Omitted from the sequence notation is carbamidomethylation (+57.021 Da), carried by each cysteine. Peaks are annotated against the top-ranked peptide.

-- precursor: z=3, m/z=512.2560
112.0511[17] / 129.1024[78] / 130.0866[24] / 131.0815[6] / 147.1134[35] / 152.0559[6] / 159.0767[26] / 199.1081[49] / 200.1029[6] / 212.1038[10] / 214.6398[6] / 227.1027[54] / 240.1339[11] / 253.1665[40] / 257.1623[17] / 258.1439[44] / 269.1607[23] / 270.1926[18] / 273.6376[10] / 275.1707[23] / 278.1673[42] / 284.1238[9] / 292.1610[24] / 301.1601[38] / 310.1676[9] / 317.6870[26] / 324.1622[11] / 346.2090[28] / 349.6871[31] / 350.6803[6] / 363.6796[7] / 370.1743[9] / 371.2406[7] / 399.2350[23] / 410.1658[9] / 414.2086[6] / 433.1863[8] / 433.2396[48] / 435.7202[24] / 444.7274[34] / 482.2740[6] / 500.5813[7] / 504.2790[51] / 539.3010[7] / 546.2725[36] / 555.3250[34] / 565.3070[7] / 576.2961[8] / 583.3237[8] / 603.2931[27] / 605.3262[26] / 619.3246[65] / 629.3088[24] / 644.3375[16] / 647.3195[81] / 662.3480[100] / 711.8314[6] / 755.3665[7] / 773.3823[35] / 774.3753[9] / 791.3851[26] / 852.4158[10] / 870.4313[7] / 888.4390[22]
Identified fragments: y(1)-H2O 129.1024; y(1)-NH3 130.0866; GT-CO internal 131.0815; y(1) 147.1134; GT internal 159.0767; TP internal 199.1081; AQ internal 200.1029; PE internal 227.1027; b(2)-NH3 253.1665; y(2)-H2O 257.1623; y(2)-NH3 258.1439; b(2) 270.1926; b(4)++ 273.6376; y(2) 275.1707; PEG internal 284.1238; b(5)++ 324.1622; y(3) 346.2090; b(6)-H2O++ 363.6796; a(3) 371.2406; b(3) 399.2350; REM(ox) internal 433.1863; y(4) 433.2396; y(9)-H2O++ 435.7202; y(9)++ 444.7274; b(4)-CH4SO 482.2740; y(5) 504.2790; b(4) 546.2725; b(5)-CH4SO 583.3237; y(6) 605.3262; a(5) 619.3246; b(5)-H2O 629.3088; y(7)-H2O 644.3375; b(5) 647.3195; y(7) 662.3480; y(8)-H2O 773.3823; y(8)-NH3 774.3753; y(8) 791.3851; y(9)-H2O 870.4313; y(9) 888.4390
Call: IREM(ox)TPEGTASAQK (firm)
Mods: oxidation on M4 | Bonds covered: 12 of 13 | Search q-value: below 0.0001 | Species: Phaeocystis antarctica | Residues the ladder does not order: I1-R2

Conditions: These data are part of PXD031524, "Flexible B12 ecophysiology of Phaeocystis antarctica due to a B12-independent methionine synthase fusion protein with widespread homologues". The sample was sourced from Phaeocystis antarctica. The sample was digested using trypsin. Which instrument? Q Exactive.